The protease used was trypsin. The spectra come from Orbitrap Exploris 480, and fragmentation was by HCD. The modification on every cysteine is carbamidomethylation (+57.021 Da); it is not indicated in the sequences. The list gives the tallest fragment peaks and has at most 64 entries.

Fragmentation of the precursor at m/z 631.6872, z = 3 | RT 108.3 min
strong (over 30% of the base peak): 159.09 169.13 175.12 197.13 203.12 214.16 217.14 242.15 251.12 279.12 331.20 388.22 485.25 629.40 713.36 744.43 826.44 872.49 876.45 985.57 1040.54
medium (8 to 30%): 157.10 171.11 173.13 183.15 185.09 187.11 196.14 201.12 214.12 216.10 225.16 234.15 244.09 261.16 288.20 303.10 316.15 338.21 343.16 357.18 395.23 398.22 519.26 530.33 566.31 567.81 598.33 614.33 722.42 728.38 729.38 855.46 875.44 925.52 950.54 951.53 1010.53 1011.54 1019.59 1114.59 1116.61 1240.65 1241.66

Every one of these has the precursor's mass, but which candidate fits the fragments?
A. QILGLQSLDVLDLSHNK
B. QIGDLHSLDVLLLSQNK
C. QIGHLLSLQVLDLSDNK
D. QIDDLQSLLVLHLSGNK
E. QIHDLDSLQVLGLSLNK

Candidate A. Matches among the b and y ions: 11 for A, 3 for B, 3 for C, 5 for D and 3 for E.

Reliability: 0.99
Labelled peaks: 214.16 [a2], 826.44 [y7], 713.36 [y6], 1040.54 [y9], 242.15 [b2], 485.25 [y4], 950.54 [b9-H2O], 722.42 [b7-H2O], 598.33 [y5], 398.22 [y3], 261.16 [y2], 1241.66 [y11 iso1], 1240.65 [y11], 357.18 [y6^2+], 925.52 [y8], 395.23 [b4-NH3], 338.21 [b3-NH3], 316.15 [internal SLD], 951.53 [b9-NH3]